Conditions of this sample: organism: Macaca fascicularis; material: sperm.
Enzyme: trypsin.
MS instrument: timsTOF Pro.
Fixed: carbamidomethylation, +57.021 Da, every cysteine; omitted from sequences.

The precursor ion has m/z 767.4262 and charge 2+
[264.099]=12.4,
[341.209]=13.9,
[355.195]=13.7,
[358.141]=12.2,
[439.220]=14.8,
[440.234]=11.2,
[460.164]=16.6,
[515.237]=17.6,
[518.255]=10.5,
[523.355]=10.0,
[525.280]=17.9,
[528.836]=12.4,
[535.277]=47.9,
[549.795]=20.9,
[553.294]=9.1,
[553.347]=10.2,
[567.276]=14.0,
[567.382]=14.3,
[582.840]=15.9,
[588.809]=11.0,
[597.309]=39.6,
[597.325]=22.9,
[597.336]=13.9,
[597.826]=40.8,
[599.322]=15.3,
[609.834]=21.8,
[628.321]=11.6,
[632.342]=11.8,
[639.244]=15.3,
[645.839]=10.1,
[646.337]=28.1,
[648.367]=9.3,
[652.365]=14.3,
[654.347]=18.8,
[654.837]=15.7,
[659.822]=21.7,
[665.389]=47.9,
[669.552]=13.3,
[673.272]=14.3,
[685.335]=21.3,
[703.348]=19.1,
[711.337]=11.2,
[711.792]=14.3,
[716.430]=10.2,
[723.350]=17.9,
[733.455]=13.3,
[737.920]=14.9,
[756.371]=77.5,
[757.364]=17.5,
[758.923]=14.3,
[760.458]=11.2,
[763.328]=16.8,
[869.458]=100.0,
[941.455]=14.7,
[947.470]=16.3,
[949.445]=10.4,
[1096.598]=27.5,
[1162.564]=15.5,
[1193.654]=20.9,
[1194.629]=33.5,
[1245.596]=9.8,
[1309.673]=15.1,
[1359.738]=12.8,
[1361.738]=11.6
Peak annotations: 515.237 y4, 628.321 y5, 685.335 y6, 756.371 y7, 869.458 y8, 1096.598 y10, 1193.654 y11, 597.325 y11 2+, 654.347 y12 2+, 665.389 b6, 588.809 y11-NH3 2+, 645.839 y12-NH3 2+, 535.277 b5-NH3, 648.367 b6-NH3, 760.458 b7-H2O, 758.923 p-NH3 2+
First choice: LLNPNLLAGIHCAK
Confidence: firm
Mods: only the fixed ones; Molecular formula: C68H116N20O18S; Precursor error: -7.7 ppm; Intensity explained: 38%; Bonds covered: 8 of 13; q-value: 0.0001; Residues whose order the peaks leave open: N5-L6, H11-K14